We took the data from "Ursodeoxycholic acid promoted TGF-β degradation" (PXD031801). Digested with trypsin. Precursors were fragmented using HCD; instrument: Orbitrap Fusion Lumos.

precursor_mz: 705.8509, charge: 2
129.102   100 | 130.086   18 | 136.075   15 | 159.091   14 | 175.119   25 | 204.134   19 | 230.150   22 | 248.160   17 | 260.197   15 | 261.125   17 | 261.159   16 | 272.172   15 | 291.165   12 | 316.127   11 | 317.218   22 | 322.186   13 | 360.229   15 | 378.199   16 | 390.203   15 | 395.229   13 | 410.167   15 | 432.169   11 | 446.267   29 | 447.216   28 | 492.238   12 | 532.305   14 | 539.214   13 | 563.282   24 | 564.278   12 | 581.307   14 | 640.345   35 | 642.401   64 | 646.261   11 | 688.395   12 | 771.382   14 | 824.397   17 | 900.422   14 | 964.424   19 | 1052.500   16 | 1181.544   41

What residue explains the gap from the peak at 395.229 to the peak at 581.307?
The step is 186.078; tryptophan (W) has residue mass 186.079 and matches it.

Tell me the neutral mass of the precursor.
Neutral mass = 2 × (m/z − 1.00728) = 1409.687 Da.

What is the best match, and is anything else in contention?
1. TKEEVNEWFTK [secure]

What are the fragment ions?
129.102 (y(1)-H2O) | 130.086 (y(1)-NH3) | 159.091 (immonium W) | 230.150 (b(2)) | 248.160 (y(2)) | 378.199 (y(3)-NH3) | 395.229 (y(3)) | 564.278 (y(4)-NH3) | 581.307 (y(4)) | 824.397 (y(6)) | 1052.500 (y(8)) | 1181.544 (y(9))